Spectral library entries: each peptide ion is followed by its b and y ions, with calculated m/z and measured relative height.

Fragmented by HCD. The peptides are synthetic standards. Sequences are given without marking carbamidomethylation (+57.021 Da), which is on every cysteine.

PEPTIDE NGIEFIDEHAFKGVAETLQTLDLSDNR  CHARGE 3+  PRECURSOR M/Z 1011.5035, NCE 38
172.072=77 [b2]
175.119=32 [y1]
285.156=56 [b3]
289.162=100 [y2]
414.198=15 [b4]
491.221=15 [y4]
561.267=7 [b5]
604.305=72 [y5]
719.332=25 [y6]
832.416=19 [y7]
880.463=4 [y16 2+]
933.464=29 [y8]
1055.479=5 [b9]
1061.522=26 [y9]
1157.589=5 [b21 2+]
1174.606=13 [y10]
1275.654=16 [y11]
1404.697=6 [y12]
1475.734=11 [y13]
1631.823=13 [y15]

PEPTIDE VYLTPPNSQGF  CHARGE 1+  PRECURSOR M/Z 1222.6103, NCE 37
166.086=4 [y1]
223.108=2 [y2]
263.139=20 [b2]
351.166=7 [y3]
376.223=2 [b3]
438.198=4 [y4]
477.271=2 [b4]
552.241=2 [y5]
649.294=29 [y6]
746.347=100 [y7]
847.394=1 [y8]

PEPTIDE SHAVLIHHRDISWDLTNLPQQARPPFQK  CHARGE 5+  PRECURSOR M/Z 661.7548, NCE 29
147.113=8 [y1]
225.098=23 [b2]
275.171=2 [y2]
296.135=9 [b3]
395.204=6 [b4]
399.556=7 [y10 3+]
422.240=1 [y3]
422.245=1 [y7 2+]
456.249=2 [b12 3+]
486.275=1 [y8 2+]
508.288=7 [b5]
508.948=3 [y13 3+]
518.276=4 [b13 3+]
550.304=6 [y9 2+]
556.618=45 [b14 3+]
583.812=5 [b10 2+]
584.985=2 [y15 3+]
594.313=8 [b15 3+]
598.830=100 [y10 2+]
616.345=13 [y5]
627.995=6 [b16 3+]
640.355=10 [b11 2+]
655.372=17 [y11 2+]
666.010=4 [b17 3+]
683.871=6 [b12 2+]
703.704=3 [b18 3+]
712.394=19 [y12 2+]
752.059=2 [y19 3+]
762.918=20 [y13 2+]
772.446=4 [y6]
776.910=3 [b13 2+]
834.424=45 [b14 2+]
843.484=5 [y7]
876.973=5 [y15 2+]
890.966=10 [b15 2+]
941.490=3 [b16 2+]
971.542=7 [y8]
998.511=11 [b17 2+]
1196.653=10 [y10]

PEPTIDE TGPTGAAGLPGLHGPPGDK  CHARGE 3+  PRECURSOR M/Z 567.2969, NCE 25
147.113=7 [y1]
159.076=14 [b2]
256.129=15 [b3]
319.161=1 [y3]
354.177=12 [y7 2+]
357.177=16 [b4]
410.719=1 [y8 2+]
414.198=6 [b5]
416.214=2 [y4]
439.230=3 [y9 2+]
485.235=11 [b6]
487.756=57 [y10 2+]
513.267=8 [y5]
544.298=8 [y11 2+]
556.273=9 [b7]
565.801=2 [b13 2+]
570.288=16 [y6]
572.809=47 [y12 2+]
594.312=1 [b14 2+]
608.328=61 [y13 2+]
613.294=2 [b8]
643.846=34 [y14 2+]
672.357=100 [y15 2+]
707.347=9 [y7]
722.881=40 [y16 2+]
726.378=3 [b9]
771.407=23 [y17 2+]
777.389=2 [b18 2+]
799.918=6 [y18 2+]
877.453=2 [y9]
974.505=26 [y10]
1144.611=2 [y12]

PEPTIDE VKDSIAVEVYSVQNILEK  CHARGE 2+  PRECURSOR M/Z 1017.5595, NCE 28
147.113=9 [y1]
228.171=19 [b2]
276.155=14 [y2]
343.198=19 [b3]
389.239=32 [y3]
430.230=9 [b4]
502.324=8 [y4]
543.314=36 [b5]
614.351=47 [b6]
616.366=18 [y5]
713.419=80 [b7]
744.425=28 [y6]
766.901=4 [b14 2+]
823.443=10 [b15 2+]
842.462=42 [b8]
843.493=28 [y7]
930.525=59 [y8]
941.530=57 [b9]
968.025=15 [y17 2+]
1093.589=89 [y9]
1104.594=27 [b10]
1191.626=12 [b11]
1192.657=53 [y10]
1290.694=9 [b12]
1321.700=100 [y11]
1418.753=7 [b13]
1420.768=45 [y12]
1491.805=67 [y13]
1645.880=8 [b15]
1691.921=7 [y15]
1806.948=9 [y16]

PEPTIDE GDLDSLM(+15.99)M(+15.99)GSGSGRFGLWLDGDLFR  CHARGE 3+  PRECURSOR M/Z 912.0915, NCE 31
173.056=9 [b2]
175.119=33 [y1]
286.140=17 [b3]
322.187=4 [y2]
401.167=15 [b4]
435.271=41 [y3]
488.199=22 [b5]
550.298=5 [y4]
601.283=16 [b6]
607.320=65 [y5]
722.347=33 [y6]
748.318=7 [b7]
776.407=21 [y13 2+]
819.923=16 [y14 2+]
835.431=37 [y7]
848.434=47 [y15 2+]
891.950=26 [y16 2+]
920.460=100 [y17 2+]
993.978=66 [y18 2+]
1021.510=26 [y8]
1067.496=49 [y19 2+]
1124.038=15 [y20 2+]
1134.594=6 [y9]
1167.554=27 [y21 2+]
1191.616=10 [y10]
1225.067=19 [y22 2+]
1338.684=6 [y11]

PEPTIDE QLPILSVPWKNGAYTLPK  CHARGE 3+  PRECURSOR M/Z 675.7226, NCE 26
147.113=1 [y1]
242.150=19 [b2]
244.166=13 [y2]
339.203=1 [b3]
357.250=1 [y3]
496.282=1 [y9 2+]
589.322=1 [y10 2+]
621.361=1 [y5]
637.848=20 [y11 2+]
687.382=5 [y12 2+]
730.898=18 [y13 2+]
749.419=2 [y7]
787.440=23 [y14 2+]
843.983=7 [y15 2+]
863.462=5 [y8]
892.509=100 [y16 2+]
949.051=1 [y17 2+]
991.557=1 [y9]
1274.689=9 [y11]

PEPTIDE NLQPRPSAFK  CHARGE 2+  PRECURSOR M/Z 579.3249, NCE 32
147.113=27 [y1]
228.134=27 [b2]
294.181=12 [y2]
356.193=21 [b3]
365.218=2 [y3]
401.732=5 [y7 2+]
432.738=1 [b8 2+]
452.250=1 [y4]
453.246=1 [b4]
465.761=19 [y8 2+]
506.272=1 [b9 2+]
522.303=14 [y9 2+]
549.303=7 [y5]
609.347=4 [b5]
705.404=2 [y6]
706.399=6 [b6]
793.432=2 [b7]
802.457=100 [y7]
864.469=20 [b8]
930.516=38 [y8]
1011.537=21 [b9]
1043.600=1 [y9]

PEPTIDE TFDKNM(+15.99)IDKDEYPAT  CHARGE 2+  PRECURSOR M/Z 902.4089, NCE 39
120.066=8 [y1]
191.103=24 [y2]
249.123=29 [b2]
288.155=100 [y3]
364.150=18 [b3]
451.219=9 [y4]
492.245=9 [b4]
555.268=9 [b9 2+]
606.288=24 [b5]
753.324=9 [b6]
981.435=5 [b8]

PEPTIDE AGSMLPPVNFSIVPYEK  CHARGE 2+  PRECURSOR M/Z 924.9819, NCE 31
147.113=3 [y1]
216.098=8 [b3]
276.155=4 [y2]
347.138=11 [b4]
439.219=2 [y3]
460.222=7 [b5]
536.271=37 [y4]
635.340=7 [y5]
646.848=5 [y11 2+]
695.374=100 [y12 2+]
748.424=1 [y6]
753.396=1 [b8]
835.456=5 [y7]
982.524=1 [y8]
1096.567=3 [y9]
1195.636=1 [y10]
1292.688=9 [y11]
1313.692=1 [b13]
1389.741=64 [y12]

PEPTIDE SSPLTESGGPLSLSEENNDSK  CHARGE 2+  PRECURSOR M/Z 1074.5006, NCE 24
234.145=15 [y2]
272.124=16 [b3]
385.208=10 [b4]
486.256=12 [b5]
577.258=13 [y5]
615.298=19 [b6]
706.300=20 [y6]
922.375=49 [y8]
987.469=100 [y19 2+]
1026.510=11 [b11]
1035.459=29 [y9]
1113.542=11 [b12]
1122.491=36 [y10]
1332.628=28 [y12]
1389.649=39 [y13]
1446.671=44 [y14]
1533.703=48 [y15]
1662.745=33 [y16]
1763.793=28 [y17]

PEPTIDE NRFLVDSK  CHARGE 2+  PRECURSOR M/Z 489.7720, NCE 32
147.113=16 [y1]
234.145=78 [y2]
266.156=1 [b4 2+]
271.151=5 [b2]
315.690=1 [b5 2+]
349.172=8 [y3]
373.203=1 [b6 2+]
416.719=1 [b7 2+]
418.220=3 [b3]
432.751=1 [y7 2+]
448.240=3 [y4]
531.304=12 [b4]
561.324=1 [y5]
630.372=14 [b5]
708.393=2 [y6]
745.399=100 [b6]
832.431=10 [b7]